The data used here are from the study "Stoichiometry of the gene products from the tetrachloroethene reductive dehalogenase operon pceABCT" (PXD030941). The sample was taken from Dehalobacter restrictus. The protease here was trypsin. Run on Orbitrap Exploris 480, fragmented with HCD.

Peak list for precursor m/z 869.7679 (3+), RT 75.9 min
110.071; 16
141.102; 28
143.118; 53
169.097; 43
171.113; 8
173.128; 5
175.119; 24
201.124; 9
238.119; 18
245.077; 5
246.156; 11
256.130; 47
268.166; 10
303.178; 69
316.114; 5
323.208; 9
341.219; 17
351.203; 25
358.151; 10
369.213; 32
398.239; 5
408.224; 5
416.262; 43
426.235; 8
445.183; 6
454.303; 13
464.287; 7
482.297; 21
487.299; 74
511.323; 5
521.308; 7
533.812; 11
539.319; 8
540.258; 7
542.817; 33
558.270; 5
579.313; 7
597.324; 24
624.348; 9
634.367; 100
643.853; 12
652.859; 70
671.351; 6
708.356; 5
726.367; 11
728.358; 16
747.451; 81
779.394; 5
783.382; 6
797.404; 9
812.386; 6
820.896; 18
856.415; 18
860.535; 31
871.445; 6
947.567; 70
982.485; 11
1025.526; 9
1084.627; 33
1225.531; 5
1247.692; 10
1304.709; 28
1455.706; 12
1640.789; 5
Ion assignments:
y6 634.367
y7 747.451
y5 487.299
y12 2+ 652.859
y9 947.567
y3 303.178
a2 143.118
int. PAS 256.130
int. PA 169.097
y4 416.262
y10 1084.627
y10 2+ 542.817
int. IPAS 369.213
y8 860.535
int. PA-CO 141.102
y12 1304.709
int. PASLLD 597.324
y1 175.119
int. PASLL 482.297
y16 2+ 856.415
y15 2+ 820.896
int. PAS-H2O 238.119
immonium H 110.071
y13 2+ 728.358
y13 1455.706
y12-H2O 2+ 643.853
y2 246.156
y10-H2O 2+ 533.812
int. GYH 358.151
b3 268.166
y11 1247.692
int. SL 201.124
y11 2+ 624.348
b2 171.113
b6 539.319
b5 426.235
b6-H2O 521.308
y15-NH3 2+ 812.386
int. GYHS 445.183
y14-H2O 2+ 783.382
int. DE 245.077
int. DEA 316.114
y15 1640.789
int. SL-CO 173.128
a5 398.239
a6 511.323
b5-H2O 408.224
Leading candidate: GIPASLLDEAGQC(triox)GYHSLLFALGAR
ID confidence: strong, 90%
PTMs: trioxidation on C13; Error: +0.8 ppm; Share of listed intensity explained: 88%; Observed mass: 2606.282 Da